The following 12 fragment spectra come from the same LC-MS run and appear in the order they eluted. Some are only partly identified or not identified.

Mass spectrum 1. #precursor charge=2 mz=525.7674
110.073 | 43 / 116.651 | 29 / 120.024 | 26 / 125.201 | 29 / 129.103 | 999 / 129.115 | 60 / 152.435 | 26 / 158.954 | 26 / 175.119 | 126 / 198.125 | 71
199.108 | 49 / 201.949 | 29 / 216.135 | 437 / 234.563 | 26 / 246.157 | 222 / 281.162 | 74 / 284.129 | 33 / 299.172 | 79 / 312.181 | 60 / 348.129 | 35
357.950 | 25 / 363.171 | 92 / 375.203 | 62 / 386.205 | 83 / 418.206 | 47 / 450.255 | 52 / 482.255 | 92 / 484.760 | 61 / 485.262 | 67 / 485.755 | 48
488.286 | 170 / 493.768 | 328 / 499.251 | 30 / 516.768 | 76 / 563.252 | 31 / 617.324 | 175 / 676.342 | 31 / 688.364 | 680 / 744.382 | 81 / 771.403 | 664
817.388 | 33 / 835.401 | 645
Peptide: SKM[Oxidation]AEIEAR
Est. probability: 99%
Order not fixed by the main ion series: none
Explained peaks:
129.115	R immonium
175.119	y(1)+
198.125	b(2)-H2O+
199.108	b(2)-NH3+
216.135	b(2)+
246.157	y(2)+
299.172	b(3)-CH4SO+
363.171	b(3)+
375.203	y(3)+
386.205	y(7)-CH4SO++
418.206	y(7)++
450.255	y(8)-CH4SO++
482.255	y(8)++
488.286	y(4)+
493.768	precursor-CH4SO++
499.251	b(5)-CH4SO+
516.768	precursor-H2O++
563.252	b(5)+
617.324	y(5)+
676.342	b(6)+
688.364	y(6)+
771.403	y(7)-CH4SO+
817.388	y(7)-H2O+
835.401	y(7)+

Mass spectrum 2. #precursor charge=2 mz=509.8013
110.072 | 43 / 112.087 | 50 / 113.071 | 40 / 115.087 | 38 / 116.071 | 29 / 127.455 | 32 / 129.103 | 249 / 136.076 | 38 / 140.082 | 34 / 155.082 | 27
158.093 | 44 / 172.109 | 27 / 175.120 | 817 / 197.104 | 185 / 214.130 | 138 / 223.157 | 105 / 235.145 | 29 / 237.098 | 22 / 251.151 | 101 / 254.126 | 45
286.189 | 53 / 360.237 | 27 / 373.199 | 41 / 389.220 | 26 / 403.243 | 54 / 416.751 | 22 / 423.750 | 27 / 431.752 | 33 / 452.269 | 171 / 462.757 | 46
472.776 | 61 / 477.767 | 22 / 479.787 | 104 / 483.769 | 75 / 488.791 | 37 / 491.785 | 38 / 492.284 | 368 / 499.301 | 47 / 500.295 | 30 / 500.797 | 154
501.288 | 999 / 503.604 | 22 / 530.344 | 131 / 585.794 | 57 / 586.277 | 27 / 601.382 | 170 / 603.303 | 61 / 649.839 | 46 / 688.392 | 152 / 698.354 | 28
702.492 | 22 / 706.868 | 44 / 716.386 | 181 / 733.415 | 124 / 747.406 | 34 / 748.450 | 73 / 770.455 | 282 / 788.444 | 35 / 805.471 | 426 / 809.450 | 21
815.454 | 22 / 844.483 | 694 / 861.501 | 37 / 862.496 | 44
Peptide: GRGFAGGIKR
Est. probability: 99%
Order not fixed by the main ion series: G1-R2
Explained peaks:
112.087	R-NH3 immonium
158.093	y(1)-NH3+
175.120	y(1)+
197.104	b(2)-NH3+
214.130	b(2)+
254.126	b(3)-NH3+
286.189	y(2)-NH3+
403.243	y(8)++
472.776	y(9)-NH3++
500.797	precursor-H2O++
501.288	precursor-NH3++
530.344	y(5)+
586.277	b(7)-NH3+
601.382	y(6)+
603.303	b(7)+
688.392	a(8)+
716.386	b(8)+
748.450	y(7)+
788.444	y(8)-NH3+
805.471	y(8)+
844.483	b(9)+

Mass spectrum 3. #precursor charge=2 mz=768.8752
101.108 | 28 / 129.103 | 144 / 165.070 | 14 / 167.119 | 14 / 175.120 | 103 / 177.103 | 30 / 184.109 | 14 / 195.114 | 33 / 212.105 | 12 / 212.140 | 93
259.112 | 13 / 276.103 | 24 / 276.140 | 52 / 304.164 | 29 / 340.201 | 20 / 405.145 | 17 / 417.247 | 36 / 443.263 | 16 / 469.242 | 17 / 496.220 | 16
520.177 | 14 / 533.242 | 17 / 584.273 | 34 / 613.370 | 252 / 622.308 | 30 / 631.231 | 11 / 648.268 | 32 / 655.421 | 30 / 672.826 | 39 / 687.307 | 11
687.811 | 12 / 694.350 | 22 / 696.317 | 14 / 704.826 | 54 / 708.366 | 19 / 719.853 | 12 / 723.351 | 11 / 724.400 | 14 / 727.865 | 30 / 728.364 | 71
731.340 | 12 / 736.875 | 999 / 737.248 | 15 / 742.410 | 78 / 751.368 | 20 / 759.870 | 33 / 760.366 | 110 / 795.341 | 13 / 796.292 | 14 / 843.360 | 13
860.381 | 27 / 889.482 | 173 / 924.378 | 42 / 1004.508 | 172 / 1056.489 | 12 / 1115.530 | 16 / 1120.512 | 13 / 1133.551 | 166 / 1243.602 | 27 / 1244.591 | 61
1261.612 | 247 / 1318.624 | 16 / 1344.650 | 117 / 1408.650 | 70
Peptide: KM[Oxidation]QEDFEPVLER
Est. probability: 99%
Order not fixed by the main ion series: P8-V9
Explained peaks:
101.108	a(1)+
175.120	y(1)+
212.140	b(2)-CH4SO+
259.112	b(2)-NH3+
276.103	M[Oxidation]Q internal
276.140	b(2)+
304.164	y(2)+
340.201	b(3)-CH4SO+
405.145	M[Oxidation]QE internal
417.247	y(3)+
469.242	b(4)-CH4SO+
520.177	M[Oxidation]QED internal
533.242	b(4)+
584.273	b(5)-CH4SO+
613.370	y(5)+
622.308	y(10)-H2O++
648.268	b(5)+
672.826	y(11)-CH4SO++
696.317	y(11)-NH3++
704.826	y(11)++
724.400	y(6)-H2O+
731.340	b(6)-CH4SO+
736.875	precursor-CH4SO++
742.410	y(6)+
759.870	precursor-H2O++
760.366	precursor-NH3++
795.341	b(6)+
860.381	b(7)-CH4SO+
889.482	y(7)+
924.378	b(7)+
1004.508	y(8)+
1120.512	b(9)+
1133.551	y(9)+
1243.602	y(10)-H2O+
1244.591	y(10)-NH3+
1261.612	y(10)+
1344.650	y(11)-CH4SO+
1408.650	y(11)+

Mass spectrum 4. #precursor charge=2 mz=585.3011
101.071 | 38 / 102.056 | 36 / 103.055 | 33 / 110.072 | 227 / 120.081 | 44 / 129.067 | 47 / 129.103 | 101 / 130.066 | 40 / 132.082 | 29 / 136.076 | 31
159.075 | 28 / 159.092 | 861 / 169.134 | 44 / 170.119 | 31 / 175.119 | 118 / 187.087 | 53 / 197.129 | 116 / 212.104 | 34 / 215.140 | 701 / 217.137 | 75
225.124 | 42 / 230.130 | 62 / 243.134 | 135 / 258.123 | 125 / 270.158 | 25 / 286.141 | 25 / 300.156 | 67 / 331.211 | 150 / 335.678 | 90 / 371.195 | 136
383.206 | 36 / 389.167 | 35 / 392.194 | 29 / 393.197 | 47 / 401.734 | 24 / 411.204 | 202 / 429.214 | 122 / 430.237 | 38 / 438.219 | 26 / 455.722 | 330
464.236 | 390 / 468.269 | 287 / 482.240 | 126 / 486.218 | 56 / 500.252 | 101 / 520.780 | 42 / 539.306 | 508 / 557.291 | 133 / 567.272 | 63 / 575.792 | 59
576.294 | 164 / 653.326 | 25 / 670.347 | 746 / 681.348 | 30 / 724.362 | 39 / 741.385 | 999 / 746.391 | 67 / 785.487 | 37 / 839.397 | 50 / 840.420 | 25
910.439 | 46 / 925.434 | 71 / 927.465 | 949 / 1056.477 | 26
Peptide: EIWAMAHGVR
Est. probability: 99%
Order not fixed by the main ion series: G8-V9
Explained peaks:
102.056	a(1)+
110.072	H immonium
159.092	W immonium
175.119	y(1)+
215.140	a(2)+
225.124	b(2)-H2O+
230.130	WA-CO internal
243.134	b(2)+
258.123	WA internal
270.158	y(5)++
331.211	y(3)+
335.678	y(6)++
371.195	y(7)++
389.167	WAM internal
411.204	b(3)-H2O+
429.214	b(3)+
455.722	y(8)-NH3++
464.236	y(8)++
468.269	y(4)+
482.240	b(4)-H2O+
500.252	b(4)+
520.780	y(9)++
539.306	y(5)+
576.294	precursor-H2O++
653.326	y(6)-NH3+
670.347	y(6)+
724.362	y(7)-NH3+
741.385	y(7)+
839.397	b(7)+
910.439	y(8)-NH3+
927.465	y(8)+

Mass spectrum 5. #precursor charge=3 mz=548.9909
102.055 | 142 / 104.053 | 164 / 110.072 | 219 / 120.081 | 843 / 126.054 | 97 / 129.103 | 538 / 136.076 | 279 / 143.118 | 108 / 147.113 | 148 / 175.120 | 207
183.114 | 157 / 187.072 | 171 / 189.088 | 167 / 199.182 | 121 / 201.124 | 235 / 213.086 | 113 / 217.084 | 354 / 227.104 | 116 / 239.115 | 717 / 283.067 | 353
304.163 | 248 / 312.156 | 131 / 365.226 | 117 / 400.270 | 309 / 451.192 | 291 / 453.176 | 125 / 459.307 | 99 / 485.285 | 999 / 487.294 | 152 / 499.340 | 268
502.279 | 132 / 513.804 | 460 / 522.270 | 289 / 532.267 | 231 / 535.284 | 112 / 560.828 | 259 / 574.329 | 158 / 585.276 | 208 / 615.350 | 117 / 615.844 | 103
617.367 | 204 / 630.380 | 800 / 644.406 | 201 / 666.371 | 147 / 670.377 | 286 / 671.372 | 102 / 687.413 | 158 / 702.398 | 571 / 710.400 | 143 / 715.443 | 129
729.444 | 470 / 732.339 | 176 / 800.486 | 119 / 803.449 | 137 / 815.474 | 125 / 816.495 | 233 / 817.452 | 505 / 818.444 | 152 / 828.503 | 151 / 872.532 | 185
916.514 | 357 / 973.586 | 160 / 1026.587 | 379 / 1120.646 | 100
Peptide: KLELEGFVVMVPRK
Est. probability: 99%
Order not fixed by the main ion series: K1-L2, E3-G6, P12-R13
Explained peaks:
102.055	E immonium
104.053	M immonium
120.081	F immonium
129.103	y(1)-H2O+
147.113	y(1)+
365.226	y(6)++
400.270	y(3)+
499.340	y(4)+
630.380	y(5)+
670.377	b(6)+
702.398	y(12)++
729.444	y(6)+
817.452	b(7)+
828.503	y(7)+
916.514	b(8)+

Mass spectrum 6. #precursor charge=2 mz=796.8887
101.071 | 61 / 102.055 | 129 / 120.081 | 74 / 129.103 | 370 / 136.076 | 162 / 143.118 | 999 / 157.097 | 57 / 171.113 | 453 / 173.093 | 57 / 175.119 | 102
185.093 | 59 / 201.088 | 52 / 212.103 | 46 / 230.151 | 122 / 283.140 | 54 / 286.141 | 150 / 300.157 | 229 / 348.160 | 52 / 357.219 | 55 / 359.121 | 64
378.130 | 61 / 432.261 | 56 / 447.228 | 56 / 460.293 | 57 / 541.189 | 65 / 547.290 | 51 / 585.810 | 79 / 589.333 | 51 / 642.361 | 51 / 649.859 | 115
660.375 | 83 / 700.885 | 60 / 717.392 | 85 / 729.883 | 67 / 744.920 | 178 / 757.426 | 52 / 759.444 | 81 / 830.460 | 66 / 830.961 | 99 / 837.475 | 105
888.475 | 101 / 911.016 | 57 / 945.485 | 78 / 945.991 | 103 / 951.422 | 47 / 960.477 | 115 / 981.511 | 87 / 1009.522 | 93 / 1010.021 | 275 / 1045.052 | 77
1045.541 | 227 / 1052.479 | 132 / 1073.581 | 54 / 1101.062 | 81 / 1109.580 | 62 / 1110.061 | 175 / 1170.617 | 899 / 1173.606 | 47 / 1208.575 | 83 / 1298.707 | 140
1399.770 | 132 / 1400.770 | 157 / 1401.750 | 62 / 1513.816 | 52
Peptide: LGDVGVTGDMIEGMAK
Est. probability: 90%
Order not fixed by the main ion series: L1-G2, G5-V6, T7-K16
Explained peaks:
102.055	E immonium
129.103	y(1)-H2O+
143.118	a(2)+
171.113	b(2)+
286.141	b(3)+
300.157	IEG internal
1052.479	y(10)+
1208.575	y(12)+

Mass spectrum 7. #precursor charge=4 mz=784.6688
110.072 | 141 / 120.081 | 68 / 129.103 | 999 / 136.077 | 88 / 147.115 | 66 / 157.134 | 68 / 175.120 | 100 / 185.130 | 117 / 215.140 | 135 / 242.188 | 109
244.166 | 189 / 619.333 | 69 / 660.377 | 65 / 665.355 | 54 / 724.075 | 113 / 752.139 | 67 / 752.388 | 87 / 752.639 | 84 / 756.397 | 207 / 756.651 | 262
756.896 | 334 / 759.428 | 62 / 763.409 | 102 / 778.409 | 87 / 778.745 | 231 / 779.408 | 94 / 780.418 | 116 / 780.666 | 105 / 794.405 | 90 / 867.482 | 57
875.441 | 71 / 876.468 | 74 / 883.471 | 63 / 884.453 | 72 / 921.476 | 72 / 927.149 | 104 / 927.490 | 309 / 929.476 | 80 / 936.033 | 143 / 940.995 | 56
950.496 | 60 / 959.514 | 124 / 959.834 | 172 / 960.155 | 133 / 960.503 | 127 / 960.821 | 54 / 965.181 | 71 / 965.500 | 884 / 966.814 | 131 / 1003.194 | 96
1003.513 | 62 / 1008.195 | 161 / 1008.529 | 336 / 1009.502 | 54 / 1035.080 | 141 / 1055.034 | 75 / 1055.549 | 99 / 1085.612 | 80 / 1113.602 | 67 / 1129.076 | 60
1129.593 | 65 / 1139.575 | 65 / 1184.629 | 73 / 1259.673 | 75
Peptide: IKDMIIRGGENIYPREIEEFLHTHPK
Est. probability: 90%
Order not fixed by the main ion series: I5-E10, N11-Y13, P14-E18, F20-L21, H22-H24
Explained peaks:
110.072	H immonium
120.081	F immonium
129.103	y(1)-H2O+
136.077	Y immonium
147.115	y(1)+
242.188	b(2)+
244.166	y(2)+
619.333	y(5)+
752.388	b(13)++
756.397	y(25)++++
756.651	y(25)++++ M+1
756.896	y(25)++++ M+2
780.418	precursor-NH3++++
780.666	precursor-NH3++++ M+1
883.471	y(22)+++
927.149	y(23)+++
927.490	y(23)+++ M+1
965.500	y(24)+++
1003.513	y(16)-NH3++
1008.195	y(25)+++
1008.529	y(8)+
1055.549	b(18)-H2O++
1085.612	a(10)+
1113.602	b(10)+
1129.076	b(19)++

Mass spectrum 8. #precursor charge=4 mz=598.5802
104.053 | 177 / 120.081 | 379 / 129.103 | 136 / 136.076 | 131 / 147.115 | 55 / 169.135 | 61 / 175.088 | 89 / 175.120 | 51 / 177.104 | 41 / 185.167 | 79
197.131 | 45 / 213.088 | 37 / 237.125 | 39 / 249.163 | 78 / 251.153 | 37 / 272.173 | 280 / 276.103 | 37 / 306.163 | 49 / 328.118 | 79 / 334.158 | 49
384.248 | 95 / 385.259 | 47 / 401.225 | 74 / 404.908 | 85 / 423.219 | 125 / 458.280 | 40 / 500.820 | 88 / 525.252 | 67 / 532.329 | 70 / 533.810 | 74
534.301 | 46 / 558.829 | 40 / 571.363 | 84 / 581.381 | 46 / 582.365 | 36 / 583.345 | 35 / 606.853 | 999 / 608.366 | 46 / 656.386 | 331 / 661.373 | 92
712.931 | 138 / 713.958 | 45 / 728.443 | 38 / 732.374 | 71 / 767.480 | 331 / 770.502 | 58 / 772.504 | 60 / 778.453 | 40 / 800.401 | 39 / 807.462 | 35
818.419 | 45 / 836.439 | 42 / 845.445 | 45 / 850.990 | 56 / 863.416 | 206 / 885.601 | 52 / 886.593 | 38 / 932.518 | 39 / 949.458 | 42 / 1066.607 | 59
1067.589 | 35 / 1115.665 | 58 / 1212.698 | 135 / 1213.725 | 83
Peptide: YLQTSVSGMIVPDDIVERLKK
Est. probability: 90%
Order not fixed by the main ion series: Y1-G8, V16-K20
Explained peaks:
104.053	M immonium
129.103	y(1)-H2O+
136.076	Y immonium
147.115	y(1)+
249.163	a(2)+
276.103	SGM internal
328.118	PDD internal
401.225	GMIV internal
404.908	y(10)+++
500.820	y(8)++
606.853	y(10)++
656.386	y(11)++
712.931	y(12)++
772.504	y(6)+
778.453	y(13)++
818.419	b(8)-H2O+
885.601	y(7)+
949.458	b(9)-H2O+
1115.665	y(9)+
1212.698	y(10)+

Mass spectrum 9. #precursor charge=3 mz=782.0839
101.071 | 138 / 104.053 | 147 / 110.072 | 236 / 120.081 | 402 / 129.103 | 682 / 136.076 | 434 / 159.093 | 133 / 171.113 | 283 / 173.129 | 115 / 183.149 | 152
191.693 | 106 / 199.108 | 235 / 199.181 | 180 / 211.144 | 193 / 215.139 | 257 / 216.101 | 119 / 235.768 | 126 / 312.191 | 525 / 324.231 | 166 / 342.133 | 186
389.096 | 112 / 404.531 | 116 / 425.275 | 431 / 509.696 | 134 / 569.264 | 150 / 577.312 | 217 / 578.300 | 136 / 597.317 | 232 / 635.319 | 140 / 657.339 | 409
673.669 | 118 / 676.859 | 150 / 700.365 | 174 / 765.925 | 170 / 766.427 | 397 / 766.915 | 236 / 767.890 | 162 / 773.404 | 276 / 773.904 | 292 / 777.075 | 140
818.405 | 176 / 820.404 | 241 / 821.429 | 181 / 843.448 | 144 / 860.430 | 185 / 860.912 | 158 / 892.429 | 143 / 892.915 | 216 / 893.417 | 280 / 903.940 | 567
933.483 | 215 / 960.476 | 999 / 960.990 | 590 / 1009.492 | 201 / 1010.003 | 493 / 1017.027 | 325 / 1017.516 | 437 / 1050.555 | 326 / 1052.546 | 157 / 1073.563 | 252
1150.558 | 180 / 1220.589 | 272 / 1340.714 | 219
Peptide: TPLIISGQADKATDLYYTFAR
Est. probability: 99%
Order not fixed by the main ion series: T1-P2, G7-Q8, A9-K11, A12-D14, Y17-R21
Explained peaks:
101.071	Q immonium
120.081	F immonium
136.076	Y immonium
171.113	a(2)+
199.108	b(2)+
312.191	b(3)+
324.231	PLI internal
425.275	b(4)+
657.339	y(5)+
767.890	y(13)++
820.404	y(6)+
860.430	y(15)++
903.940	y(16)++
933.483	y(7)+
960.476	y(17)++
1017.027	y(18)++
1073.563	y(19)++
1220.589	y(10)+

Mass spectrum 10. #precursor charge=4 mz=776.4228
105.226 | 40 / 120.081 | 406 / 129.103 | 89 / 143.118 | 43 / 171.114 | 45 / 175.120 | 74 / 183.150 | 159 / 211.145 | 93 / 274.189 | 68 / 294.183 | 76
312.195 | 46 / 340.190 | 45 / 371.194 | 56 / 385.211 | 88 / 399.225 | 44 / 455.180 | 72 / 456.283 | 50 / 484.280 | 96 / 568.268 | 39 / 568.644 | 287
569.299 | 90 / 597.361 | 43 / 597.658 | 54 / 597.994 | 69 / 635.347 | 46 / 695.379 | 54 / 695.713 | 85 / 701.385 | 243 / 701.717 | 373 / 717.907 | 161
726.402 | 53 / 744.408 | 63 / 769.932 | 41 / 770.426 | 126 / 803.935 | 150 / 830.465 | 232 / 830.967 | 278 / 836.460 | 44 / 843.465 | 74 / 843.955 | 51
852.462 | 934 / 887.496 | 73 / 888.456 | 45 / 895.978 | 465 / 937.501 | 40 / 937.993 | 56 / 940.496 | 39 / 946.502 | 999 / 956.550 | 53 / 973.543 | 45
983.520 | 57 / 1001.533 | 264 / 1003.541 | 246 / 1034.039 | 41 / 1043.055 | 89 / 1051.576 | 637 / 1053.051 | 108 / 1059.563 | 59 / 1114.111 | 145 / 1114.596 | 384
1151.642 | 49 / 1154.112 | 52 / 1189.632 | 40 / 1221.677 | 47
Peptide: LGVDVIEAGFPITSPGDYEAVKTIAREVR
Est. probability: 90%
Order not fixed by the main ion series: L1-G2, V3-D4, A8-F10, P11-I12, G16-D17, Y18-E27
Explained peaks:
120.081	F immonium
143.118	a(2)+
171.114	b(2)+
175.120	y(1)+
183.150	PI-CO internal
211.145	PI internal
274.189	y(2)+
294.183	PIT-H2O internal
312.195	PIT internal
371.194	GVDV internal
385.211	b(4)+
399.225	PITS internal
456.283	a(5)+
484.280	b(5)+
568.644	y(15)+++
597.361	b(6)+
597.658	y(16)+++
597.994	y(16)+++ M+1
701.385	y(19)+++
701.717	y(19)+++ M+1
717.907	y(12)++
726.402	b(7)+
803.935	y(14)++
836.460	b(9)-H2O+
843.465	y(15)-H2O++
843.955	y(15)-NH3++
852.462	y(15)++
895.978	y(16)++
937.501	y(17)-H2O++
937.993	y(17)-NH3++
946.502	y(17)++
973.543	a(10)+
983.520	b(10)-H2O+
1001.533	b(10)+
1043.055	y(19)-NH3++
1051.576	y(19)++

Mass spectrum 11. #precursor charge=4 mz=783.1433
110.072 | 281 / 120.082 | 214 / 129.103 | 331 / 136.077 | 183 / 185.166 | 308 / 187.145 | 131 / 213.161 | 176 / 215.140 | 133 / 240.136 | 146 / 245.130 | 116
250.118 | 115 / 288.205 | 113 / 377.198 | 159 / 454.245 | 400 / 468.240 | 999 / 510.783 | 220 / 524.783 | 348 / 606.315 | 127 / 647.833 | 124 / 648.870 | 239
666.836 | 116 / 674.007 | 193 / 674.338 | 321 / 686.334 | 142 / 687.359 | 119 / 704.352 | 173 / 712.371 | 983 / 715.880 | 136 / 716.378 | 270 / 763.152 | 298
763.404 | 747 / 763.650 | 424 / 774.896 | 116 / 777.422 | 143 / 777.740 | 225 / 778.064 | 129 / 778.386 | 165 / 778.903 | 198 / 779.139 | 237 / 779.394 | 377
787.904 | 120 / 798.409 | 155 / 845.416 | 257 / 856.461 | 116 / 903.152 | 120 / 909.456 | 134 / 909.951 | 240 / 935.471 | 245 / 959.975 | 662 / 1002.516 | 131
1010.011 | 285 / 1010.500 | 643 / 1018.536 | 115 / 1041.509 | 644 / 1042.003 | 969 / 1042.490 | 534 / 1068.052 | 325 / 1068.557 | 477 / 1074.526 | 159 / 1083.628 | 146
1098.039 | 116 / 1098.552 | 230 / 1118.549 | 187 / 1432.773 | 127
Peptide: GNLDRELHIYTQDEIGELARSINDMAR
Est. probability: 90%
Order not fixed by the main ion series: G1-L7, E14-I15, G16-D24, M25-R27
Explained peaks:
110.072	H immonium
136.077	Y immonium
377.198	y(3)+
468.240	b(8)++
524.783	b(9)++
606.315	b(10)++
647.833	b(11)-H2O++
666.836	y(12)++
778.064	y(20)+++
778.386	b(13)++
778.903	y(14)-H2O++
779.394	y(14)-NH3++
787.904	y(14)++
798.409	b(7)+
845.416	y(15)++
909.456	y(16)++
909.951	y(16)++ M+1
935.471	b(8)+
959.975	y(17)++
1041.509	y(18)++
1042.003	y(18)++ M+1
1098.039	y(19)++

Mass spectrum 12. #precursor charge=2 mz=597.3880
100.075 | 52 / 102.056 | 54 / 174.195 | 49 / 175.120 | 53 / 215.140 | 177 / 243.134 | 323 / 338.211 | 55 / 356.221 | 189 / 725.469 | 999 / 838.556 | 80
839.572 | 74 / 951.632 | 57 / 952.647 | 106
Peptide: LLEPVLLAVAR
Est. probability: 50%
Close rivals: LELPVLLAVAR, probability 5%
Explained peaks for the leading candidate:
102.056	E immonium
175.120	y(1)+
338.211	b(3)-H2O+
356.221	b(3)+
838.556	y(8)+

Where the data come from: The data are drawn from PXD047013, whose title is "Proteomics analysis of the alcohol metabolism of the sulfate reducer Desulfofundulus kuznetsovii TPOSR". Sample origin: Desulfofundulus sp. TPOSR. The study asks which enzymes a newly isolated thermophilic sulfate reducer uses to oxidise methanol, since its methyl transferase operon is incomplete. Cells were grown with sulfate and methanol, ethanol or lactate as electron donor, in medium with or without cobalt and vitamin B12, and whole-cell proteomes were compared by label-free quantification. Sample conditions: strain: TPOSR (DSM 110707); genome: GCF_011393055.1; material: cells; treatment: lactate (20 mM) as electron donor; time: mid-exponential phase. The proteins underwent trypsin digestion. The peptide ions were fragmented by HCD; the mass spectrometer was Orbitrap Exploris 480.